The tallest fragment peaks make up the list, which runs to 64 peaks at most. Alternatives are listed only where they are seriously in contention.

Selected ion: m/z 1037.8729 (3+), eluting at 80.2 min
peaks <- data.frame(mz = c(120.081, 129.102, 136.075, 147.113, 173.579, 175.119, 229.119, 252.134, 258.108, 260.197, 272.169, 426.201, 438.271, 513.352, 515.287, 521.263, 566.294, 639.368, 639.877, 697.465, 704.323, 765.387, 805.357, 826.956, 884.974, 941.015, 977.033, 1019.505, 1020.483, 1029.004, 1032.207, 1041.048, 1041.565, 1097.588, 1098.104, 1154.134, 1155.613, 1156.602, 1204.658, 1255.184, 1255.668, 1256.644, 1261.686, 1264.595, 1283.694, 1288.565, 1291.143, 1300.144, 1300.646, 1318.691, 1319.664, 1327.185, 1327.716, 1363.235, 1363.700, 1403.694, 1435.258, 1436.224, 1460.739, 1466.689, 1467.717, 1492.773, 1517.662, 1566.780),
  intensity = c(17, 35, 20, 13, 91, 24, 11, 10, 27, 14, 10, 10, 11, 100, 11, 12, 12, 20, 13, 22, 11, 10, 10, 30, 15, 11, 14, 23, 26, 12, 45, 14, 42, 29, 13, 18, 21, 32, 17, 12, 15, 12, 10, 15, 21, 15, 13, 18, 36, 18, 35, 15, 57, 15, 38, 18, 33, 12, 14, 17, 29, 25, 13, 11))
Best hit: KDGSASGTTLLEALDC[Methylthio]ILPPTRPTDKPLR (0.90)
Mods: methylthio (MMTS) blocking on C16
Chemical formula: C133H227N37O44S2
Intensity explained: 32%
Bond coverage: 11 of 28
Source protein: Elongation factor 1-alpha 1 (Eef1a1, P10126)
Residues: 219-247
Organism: Mus musculus
Annotated peaks:
mz,ion
175.119,y1
513.352,y4
639.368,y11 2+
704.323,b8
826.956,y14 2+
941.015,y16 2+
1032.207,prec-NH3 3+
1041.048,y18 2+
1097.588,y19 2+
1154.134,y20 2+
1204.658,y21 2+
1255.184,y22 2+
1283.694,y23 2+
1291.143,b25-H2O 2+
1300.144,b25 2+
1300.646,b25 2+ M+1
1318.691,y24-NH3 2+
1460.739,b28-NH3 2+

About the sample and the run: The specimen is from Mus musculus. Recorded for this sample: material: lacrimal gland; strain: BALB/c; health: healthy control; time: 38 weeks of age; extract: urea lysate, S-Trap tryptic digest. Proteins were digested with trypsin. MS instrument: Orbitrap Fusion ETD | fragmentation: HCD.